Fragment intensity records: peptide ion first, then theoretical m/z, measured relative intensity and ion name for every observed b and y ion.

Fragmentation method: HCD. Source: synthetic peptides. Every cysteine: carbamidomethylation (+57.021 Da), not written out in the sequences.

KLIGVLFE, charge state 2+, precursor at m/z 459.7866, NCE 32
```
> 771.5127,14 b7
> 624.4443,87 b6
> 511.3603,66 b5
> 412.2918,4 b4
> 408.2129,4 y3
> 355.2704,33 b3
> 295.1288,86 y2
> 242.1863,8 b2
> 148.0604,100 y1
```

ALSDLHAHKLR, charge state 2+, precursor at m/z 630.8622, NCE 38
```
> 1189.6801,1 y10
> 1086.6055,2 b10
> 1076.5959,37 y9
> 989.5639,14 y8
> 973.5214,2 b9
> 874.5370,26 y7
> 845.4265,2 b8
> 761.4529,69 y6
> 708.3675,7 b7
> 637.3304,11 b6
> 624.3940,100 y5
> 595.3436,8 y10(2+)
> 553.3569,60 y4
> 538.8016,25 y9(2+)
> 500.2715,4 b5
> 495.2856,8 y8(2+)
> 437.7721,22 y7(2+)
> 416.2980,22 y3
> 387.1874,20 b4
> 381.2301,42 y6(2+)
> 312.7007,4 y5(2+)
> 288.2030,16 y2
> 272.1605,6 b3
> 185.1284,43 b2
> 175.1190,44 y1
```

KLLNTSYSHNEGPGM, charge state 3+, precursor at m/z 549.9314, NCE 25
```
> 1044.5472,1 b9
> 991.3938,2 y9
> 828.3305,3 y8
> 820.4564,1 b7
> 749.8679,92 b14(2+)
> 721.3572,7 b13(2+)
> 672.8307,100 b12(2+)
> 657.3930,2 b6
> 644.3200,17 b11(2+)
> 579.7988,7 b10(2+)
> 570.3610,2 b5
> 522.7773,1 b9(2+)
> 496.2005,2 y9(2+)
> 361.1540,4 y4
> 329.2001,1 b6(2+)
> 304.1326,19 y3
> 242.1863,1 b2
> 207.0798,4 y2
> 150.0583,33 y1
```

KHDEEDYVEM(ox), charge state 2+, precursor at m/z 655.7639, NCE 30
```
> 1145.4746,38 b9
> 1016.4319,68 b8
> 917.3635,41 b7
> 754.3002,17 b6
> 639.2733,7 b5
> 573.2409,7 b9(2+)
> 557.2276,2 y4
> 510.2307,4 b4
> 508.7196,6 b8(2+)
> 459.1854,12 b7(2+)
> 394.1642,10 y3
> 381.1881,5 b3
> 377.6537,2 b6(2+)
> 295.0958,49 y2
> 266.1612,8 b2
> 166.0532,100 y1
```

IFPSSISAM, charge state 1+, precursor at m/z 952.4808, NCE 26
```
> 839.3968,7 y8
> 803.4298,12 b8
> 732.3926,7 b7
> 692.3284,100 y7
> 645.3607,19 b6
> 532.2766,9 b5
> 508.2436,2 y5
> 445.2445,3 b4
> 421.2115,2 y4
> 358.2125,1 b3
> 308.1275,2 y3
> 261.1598,5 b2
```

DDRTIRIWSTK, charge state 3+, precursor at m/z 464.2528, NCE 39
```
> 622.8228,10 b10(2+)
> 601.2940,16 b5
> 572.2989,28 b9(2+)
> 528.7829,21 b8(2+)
> 521.2719,9 y4
> 502.7980,4 y8(2+)
> 488.2100,9 b4
> 452.2742,3 y7(2+)
> 435.7432,12 b7(2+)
> 395.7321,3 y6(2+)
> 387.1623,8 b3
> 379.2012,62 b6(2+)
> 335.1925,14 y3
> 248.1605,14 y2
> 231.0612,5 b2
> 147.1128,100 y1
```

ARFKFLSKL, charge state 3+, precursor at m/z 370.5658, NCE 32
```
> 850.4934,7 b7
> 763.4614,15 b6
> 735.4763,24 y6
> 650.3773,27 b5
> 607.3813,9 y5
> 503.3089,100 b4
> 489.7978,8 b8(2+)
> 460.3130,33 y4
> 425.7503,3 b7(2+)
> 382.2343,10 b6(2+)
> 375.2139,26 b3
> 368.2418,42 y6(2+)
> 347.2289,90 y3
> 325.6923,35 b5(2+)
> 260.1969,48 y2
> 252.1581,5 b4(2+)
> 228.1455,77 b2
> 132.1019,24 y1
```

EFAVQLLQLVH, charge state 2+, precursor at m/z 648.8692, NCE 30
```
> 1020.6201,30 y9
> 949.5829,33 y8
> 929.5091,1 b8
> 850.5145,63 y7
> 801.4505,2 b7
> 722.4559,70 y6
> 688.3665,7 b6
> 609.3719,73 y5
> 575.2824,7 b5
> 496.2878,37 y4
> 475.2951,6 y8(2+)
> 447.2238,16 b4
> 425.7609,8 y7(2+)
> 368.2292,44 y3
> 348.1554,100 b3
> 305.1896,3 y5(2+)
> 277.1183,78 b2
> 255.1452,39 y2
> 156.0768,70 y1
```

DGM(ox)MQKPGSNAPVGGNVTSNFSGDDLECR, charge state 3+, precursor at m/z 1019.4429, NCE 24
```
> 1727.7290,9 y16
> 1670.7075,13 y15
> 1656.7468,4 b17
> 1613.6860,4 y14
> 1557.6785,9 b16
> 1499.6431,9 y13
> 1400.5747,100 y12
> 1329.5925,22 b13
> 1299.5270,43 y11
> 1239.5693,9 y24(2+)
> 1212.4950,35 y10
> 1175.5219,35 y23(2+)
> 1133.4714,52 b11
> 1098.4520,35 y9
> 1096.9886,9 b22(2+)
> 1062.4343,9 b10
> 1053.4725,17 b21(2+)
> 997.9473,17 y19(2+)
> 979.9384,9 b20(2+)
> 962.4287,83 y18(2+)
> 951.3836,78 y8
> 948.3914,9 b9
> 922.9169,9 b19(2+)
> 913.9023,9 y17(2+)
> 879.4009,17 b18(2+)
> 864.3516,48 y7
> 835.8574,4 y15(2+)
> 828.8771,61 b17(2+)
> 807.3301,13 y6
> 779.3428,26 b16(2+)
> 750.3252,4 y13(2+)
> 722.3214,4 b15(2+)
> 707.2851,22 b6
> 700.7910,9 y12(2+)
> 692.3032,17 y5
> 665.2999,13 b13(2+)
> 615.7657,9 b12(2+)
> 606.7511,9 y10(2+)
> 579.1901,22 b5
> 577.2762,9 y4
> 567.2393,13 b11(2+)
> 464.1922,9 y3
> 451.1316,9 b4
> 335.1496,17 y2
> 175.1190,9 y1
```

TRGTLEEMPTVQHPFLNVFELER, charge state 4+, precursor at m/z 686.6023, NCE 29
```
> 1400.7321,5 y11
> 1263.6732,29 y10
> 1166.6205,3 y9
> 1026.0226,3 b18(2+)
> 1019.5520,6 y8
> 1015.4877,2 b9
> 979.0037,5 y16(2+)
> 976.4883,10 b17(2+)
> 918.4349,31 b8
> 913.4834,74 y15(2+)
> 906.4680,11 y7
> 864.9570,13 y14(2+)
> 862.9249,2 b15(2+)
> 814.4332,7 y13(2+)
> 792.4250,5 y6
> 789.3907,9 b14(2+)
> 787.3945,100 b7
> 764.8990,5 y12(2+)
> 700.8697,6 y11(2+)
> 693.3566,28 y5
> 658.3519,28 b6
> 653.0049,2 y16(3+)
> 632.3402,10 y10(2+)
> 613.3137,2 b16(3+)
> 609.3247,20 y15(3+)
> 546.2882,17 y4
> 529.3093,12 b5
> 459.7211,2 b8(2+)
> 417.2456,9 y3
> 416.2252,2 b4
> 394.2009,7 b7(2+)
> 347.1819,2 y5(2+)
> 329.6796,3 b6(2+)
> 304.1616,2 y2
> 258.1561,2 b2
> 175.1190,10 y1
```

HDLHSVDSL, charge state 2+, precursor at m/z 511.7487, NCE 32
```
> 891.3955,5 b8
> 885.4312,4 y8
> 804.3635,16 b7
> 770.4043,2 y7
> 689.3365,7 b6
> 657.3203,2 y6
> 590.2681,19 b5
> 503.2361,27 b4
> 446.2014,27 b8(2+)
> 402.6854,100 b7(2+)
> 366.1772,18 b3
> 345.1719,9 b6(2+)
> 334.1609,4 y3
> 295.6377,59 b5(2+)
> 253.0931,20 b2
> 252.1217,27 b4(2+)
> 219.1339,29 y2
> 132.1019,19 y1
> 110.0706,35 imm(H)
```

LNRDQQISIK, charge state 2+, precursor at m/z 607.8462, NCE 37
```
> 1101.6011,3 y9
> 1068.5796,14 b9
> 955.4955,72 b8
> 868.4636,27 b7
> 831.4570,3 y7
> 755.3795,100 b6
> 716.4301,3 y6
> 627.3209,38 b5
> 588.3715,3 y5
> 499.2623,26 b4
> 478.2514,12 b8(2+)
> 460.3130,8 y4
> 434.7354,3 b7(2+)
> 384.2354,8 b3
> 378.1934,25 b6(2+)
> 347.2289,37 y3
> 314.1641,11 b5(2+)
> 260.1969,31 y2
> 228.1343,4 b2
> 147.1128,96 y1
```

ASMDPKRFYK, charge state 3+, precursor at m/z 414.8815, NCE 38
```
> 953.5203,11 y7
> 838.4934,100 y6
> 741.4406,44 y5
> 613.3456,36 y4
> 586.3000,4 y9(2+)
> 542.7841,1 y8(2+)
> 477.2638,4 y7(2+)
> 457.2445,6 y3
> 419.7503,88 y6(2+)
> 371.2239,4 y5(2+)
> 310.1761,8 y2
> 159.0764,16 b2
> 147.1128,39 y1
```

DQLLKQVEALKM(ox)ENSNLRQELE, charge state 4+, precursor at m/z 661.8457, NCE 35
```
> 1231.5913,1 y10
> 1138.6466,3 b10
> 1025.5626,3 b9
> 988.5058,2 y8
> 954.5255,2 b8
> 929.4724,2 b16(2+)
> 910.4464,2 y15(2+)
> 901.4738,3 y7
> 845.9250,3 y14(2+)
> 833.1075,2 b21(3+)
> 828.9349,3 b14(2+)
> 825.4828,4 b7
> 810.4065,2 y13(2+)
> 801.0967,1 y20(3+)
> 795.4128,20 b20(3+)
> 787.4308,6 y6
> 771.9135,2 b13(2+)
> 763.4020,2 y19(3+)
> 752.3986,4 b19(3+)
> 726.4145,9 b6
> 709.7124,2 b18(3+)
> 707.3922,3 b12(2+)
> 674.3468,8 y5
> 598.3559,4 b5
> 513.2849,2 b9(2+)
> 477.7664,2 b8(2+)
> 470.2609,8 b4
> 413.2451,1 b7(2+)
> 363.7109,1 b6(2+)
> 357.1768,32 b3
> 261.1445,17 y2
> 244.0928,59 b2
> 148.0604,100 y1
```